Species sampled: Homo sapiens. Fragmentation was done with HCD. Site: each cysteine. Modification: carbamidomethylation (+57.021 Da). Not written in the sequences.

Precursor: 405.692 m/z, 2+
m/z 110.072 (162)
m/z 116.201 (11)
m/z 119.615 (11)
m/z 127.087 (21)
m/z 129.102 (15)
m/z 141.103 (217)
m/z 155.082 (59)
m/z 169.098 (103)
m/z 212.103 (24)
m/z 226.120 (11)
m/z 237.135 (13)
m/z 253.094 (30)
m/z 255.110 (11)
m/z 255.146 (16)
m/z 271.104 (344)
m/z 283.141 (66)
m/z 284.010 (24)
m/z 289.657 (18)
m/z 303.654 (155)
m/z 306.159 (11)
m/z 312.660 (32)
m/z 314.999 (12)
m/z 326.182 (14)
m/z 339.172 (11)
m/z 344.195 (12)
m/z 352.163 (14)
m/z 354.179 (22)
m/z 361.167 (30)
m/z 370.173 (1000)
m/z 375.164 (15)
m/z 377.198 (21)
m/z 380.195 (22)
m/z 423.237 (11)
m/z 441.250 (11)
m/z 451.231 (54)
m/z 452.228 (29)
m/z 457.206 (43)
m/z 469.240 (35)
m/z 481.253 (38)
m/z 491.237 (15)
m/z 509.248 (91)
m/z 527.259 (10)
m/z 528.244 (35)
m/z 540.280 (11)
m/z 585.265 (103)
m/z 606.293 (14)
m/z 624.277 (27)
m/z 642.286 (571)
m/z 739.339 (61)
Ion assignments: 271.104 -> y2; 370.173 -> y3; 457.206 -> y4; 528.244 -> y5; 585.265 -> y6; 642.286 -> y7; 739.339 -> y8; 169.098 -> b2; 226.120 -> b3; 283.141 -> b4; 354.179 -> b5; 540.280 -> b7; 339.172 -> b8^2; 253.094 -> y2-18; 352.163 -> y3-18; 624.277 -> y7-18; 361.167 -> y8-18^2; 141.103 -> a2; 255.146 -> a4; 326.182 -> a5; 127.087 -> internal-PG-28; 155.082 -> internal-PG; 212.103 -> internal-PGG; 237.135 -> internal-VH; 469.240 -> internal-PGGASV; 110.072 -> Imm-H
Peptide matches:
* APGGASVHN(+0.98)	very high, 99%
Chemical formula: C33H51N11O13; Monoisotopic mass: 809.3668 Da; Matched intensity: 82%; Protein: ADP-ribosylhydrolase ARH1 (ADPRH, P54922); Taxon: Homo sapiens; Measured neutral mass: 809.369 Da; Order not shown by the fragments: none